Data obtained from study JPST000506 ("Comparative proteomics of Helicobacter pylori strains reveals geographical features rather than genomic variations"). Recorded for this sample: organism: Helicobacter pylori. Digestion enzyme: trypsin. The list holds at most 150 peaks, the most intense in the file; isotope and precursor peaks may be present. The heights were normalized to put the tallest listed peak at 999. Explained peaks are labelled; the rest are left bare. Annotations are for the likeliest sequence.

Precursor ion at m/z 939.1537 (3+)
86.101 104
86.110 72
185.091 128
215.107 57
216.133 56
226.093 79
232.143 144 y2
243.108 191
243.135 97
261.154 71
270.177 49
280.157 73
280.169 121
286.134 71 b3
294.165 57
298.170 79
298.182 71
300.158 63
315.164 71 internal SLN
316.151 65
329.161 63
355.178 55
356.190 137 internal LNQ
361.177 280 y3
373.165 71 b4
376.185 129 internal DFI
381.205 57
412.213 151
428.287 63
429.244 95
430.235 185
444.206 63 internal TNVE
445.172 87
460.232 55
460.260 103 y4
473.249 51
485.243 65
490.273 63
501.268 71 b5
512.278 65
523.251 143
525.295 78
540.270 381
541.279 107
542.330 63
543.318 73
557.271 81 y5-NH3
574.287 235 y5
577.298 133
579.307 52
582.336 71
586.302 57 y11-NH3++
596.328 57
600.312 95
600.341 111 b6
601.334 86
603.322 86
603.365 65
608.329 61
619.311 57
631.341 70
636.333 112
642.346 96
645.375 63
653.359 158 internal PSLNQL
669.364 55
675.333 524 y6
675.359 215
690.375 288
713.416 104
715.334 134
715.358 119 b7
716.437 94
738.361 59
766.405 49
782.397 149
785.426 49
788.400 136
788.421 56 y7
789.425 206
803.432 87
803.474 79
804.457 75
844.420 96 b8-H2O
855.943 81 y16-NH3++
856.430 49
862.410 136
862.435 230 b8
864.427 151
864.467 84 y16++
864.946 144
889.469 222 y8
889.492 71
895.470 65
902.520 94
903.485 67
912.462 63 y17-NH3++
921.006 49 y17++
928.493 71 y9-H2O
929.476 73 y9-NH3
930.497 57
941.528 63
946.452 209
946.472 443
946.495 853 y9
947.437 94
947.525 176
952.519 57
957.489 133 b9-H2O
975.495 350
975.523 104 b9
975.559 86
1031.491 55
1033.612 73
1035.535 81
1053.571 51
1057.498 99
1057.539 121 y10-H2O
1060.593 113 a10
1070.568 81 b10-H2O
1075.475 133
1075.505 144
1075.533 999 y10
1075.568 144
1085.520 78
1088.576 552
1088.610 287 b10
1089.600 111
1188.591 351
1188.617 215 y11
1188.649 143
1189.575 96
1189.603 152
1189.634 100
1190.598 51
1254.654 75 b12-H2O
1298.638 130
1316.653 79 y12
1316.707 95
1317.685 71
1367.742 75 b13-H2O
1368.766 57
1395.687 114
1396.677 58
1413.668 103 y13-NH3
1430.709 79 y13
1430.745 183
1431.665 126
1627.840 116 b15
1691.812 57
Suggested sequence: DAVSKVDFILPSLNQLEGTITNVEGR
Confidence in the match: about even
Runners-up: DAVSKVDFILPSLNQIEGTITNVEGR (about even)